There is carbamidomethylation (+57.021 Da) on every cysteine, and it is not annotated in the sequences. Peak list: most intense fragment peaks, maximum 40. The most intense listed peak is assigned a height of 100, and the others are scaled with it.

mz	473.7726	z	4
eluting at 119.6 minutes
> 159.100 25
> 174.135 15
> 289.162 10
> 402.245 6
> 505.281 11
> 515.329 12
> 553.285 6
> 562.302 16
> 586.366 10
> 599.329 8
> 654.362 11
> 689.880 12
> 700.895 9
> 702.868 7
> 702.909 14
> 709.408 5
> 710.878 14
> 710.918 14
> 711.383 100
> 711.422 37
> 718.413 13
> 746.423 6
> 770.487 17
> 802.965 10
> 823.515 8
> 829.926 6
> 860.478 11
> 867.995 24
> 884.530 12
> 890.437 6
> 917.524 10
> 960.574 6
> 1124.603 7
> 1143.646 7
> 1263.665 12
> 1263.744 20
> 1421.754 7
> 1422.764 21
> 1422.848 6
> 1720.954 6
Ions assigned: 159.10 [z1 +R] | 505.28 [z9^2] | 562.30 [z10^2 +N] | 654.36 [z12^2 +LA] | 689.88 [z13^2 +A] | 746.42 [z14^2 +I] | 802.97 [z15^2 +L] | 860.48 [z16^2 +D] | 174.14 [c1 +R] | 289.16 [c2 +D] | 402.25 [c3 +L] | 515.33 [c4 +I] | 586.37 [c5 +A] | 770.49 [c7 +LA] | 884.53 [c8 +N] | 1143.65 [c11 +TTG] | 868.00 [c16^2] | 1124.60 [z10+1] | 1720.95 [z16+1]
Possible sequences:
- RDLIALANTTGEVLLHR	0.99
Elemental formula: C82H142N26O25 | Share of listed intensity explained: 41% | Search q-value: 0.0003 | Organism: Mus musculus | Observed mass: 1891.061 Da

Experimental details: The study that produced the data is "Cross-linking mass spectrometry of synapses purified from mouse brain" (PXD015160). This sample is of Mus musculus origin. Sample conditions: material: hippocampal synaptosomes; treatment: DSSO cross-linking. The enzyme used for digestion was trypsin. Instrument and fragmentation method: LTQ Orbitrap, ETD.